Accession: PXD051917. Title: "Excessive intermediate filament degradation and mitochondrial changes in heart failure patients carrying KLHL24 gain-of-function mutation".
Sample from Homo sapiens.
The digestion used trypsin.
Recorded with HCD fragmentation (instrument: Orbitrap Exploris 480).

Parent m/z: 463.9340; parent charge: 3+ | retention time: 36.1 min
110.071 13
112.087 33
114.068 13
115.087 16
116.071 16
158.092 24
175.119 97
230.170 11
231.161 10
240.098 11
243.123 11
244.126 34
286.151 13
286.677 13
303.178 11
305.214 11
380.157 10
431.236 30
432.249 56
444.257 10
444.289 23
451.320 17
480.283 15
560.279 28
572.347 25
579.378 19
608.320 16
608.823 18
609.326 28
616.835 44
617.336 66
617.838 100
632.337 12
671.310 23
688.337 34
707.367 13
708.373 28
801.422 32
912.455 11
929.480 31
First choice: (tmtpro)-RQLQEQQR 0.99
Molecular formula: C51[13C]7H101N19[15N]2O18 | Calculated mass: 1388.7809 Da | Mass error: -0.5 ppm | Bonds covered: 7 of 7 | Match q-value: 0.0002 | From protein: Protein enabled homolog (ENAH, Q8N8S7) | Location: 145-152 | Protein's organism: Homo sapiens | Measured neutral mass: 1388.780 Da
Fragment ions: {"112.09": "immonium R-NH3", "158.09": "y_1-NH3", "175.12": "y_1", "231.16": "b_1++", "286.15": "y_2-NH3", "286.68": "b_2-NH3++", "303.18": "y_2", "305.21": "tag ion", "431.24": "y_3", "480.28": "b_5++", "560.28": "y_4", "572.35": "b_2-NH3", "671.31": "y_5-NH3", "688.34": "y_5", "801.42": "y_6", "912.46": "y_7-NH3", "929.48": "y_7"}